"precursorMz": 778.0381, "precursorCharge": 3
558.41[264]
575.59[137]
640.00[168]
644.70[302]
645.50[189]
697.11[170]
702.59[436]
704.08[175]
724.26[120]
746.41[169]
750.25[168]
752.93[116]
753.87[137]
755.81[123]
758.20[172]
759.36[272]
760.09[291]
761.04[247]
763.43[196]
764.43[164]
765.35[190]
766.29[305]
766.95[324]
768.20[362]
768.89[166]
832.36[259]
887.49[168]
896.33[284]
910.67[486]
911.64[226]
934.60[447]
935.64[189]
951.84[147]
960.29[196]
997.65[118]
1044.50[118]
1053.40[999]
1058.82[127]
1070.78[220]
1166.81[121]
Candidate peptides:
* QVWQQQQQESKPQGSSSTDR, 90%
Elemental formula: C95H150N32O37
Theoretical neutral mass: 2331.0840 Da
Error: +3.6 ppm
Bonds covered: 8 of 19
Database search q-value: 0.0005
From protein: Serpin domain-containing protein (SELMODRAFT_173749, D8RS41)
Organism: Selaginella moellendorffii
Measured neutral mass: 2331.092 Da
Residues the ladder does not order: Q1-V2, S10-K11, P12-R20
Interpreted peaks: 575.59 [y11++] | 640.00 [y12++] | 702.59 [y18+++] | 704.08 [y13++] | 768.20 [y14++] | 896.33 [y16++] | 934.60 [y9] | 935.64 [y9 13C] | 960.29 [y17++] | 1053.40 [y18++]

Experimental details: The sample analysed here came from Selaginella moellendorffii. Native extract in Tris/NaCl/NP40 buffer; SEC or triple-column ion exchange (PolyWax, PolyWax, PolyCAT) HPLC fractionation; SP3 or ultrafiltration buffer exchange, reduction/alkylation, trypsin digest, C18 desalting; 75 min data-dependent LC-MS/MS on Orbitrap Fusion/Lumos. Sample conditions: run type: fraction series; material: green tissue; extract: native protein extract, size exclusion chromatography; fraction: SEC fraction 26. Protease used: trypsin. Spectra from Orbitrap Fusion Lumos. MS2 resolution: low (0.5 m/z tolerance).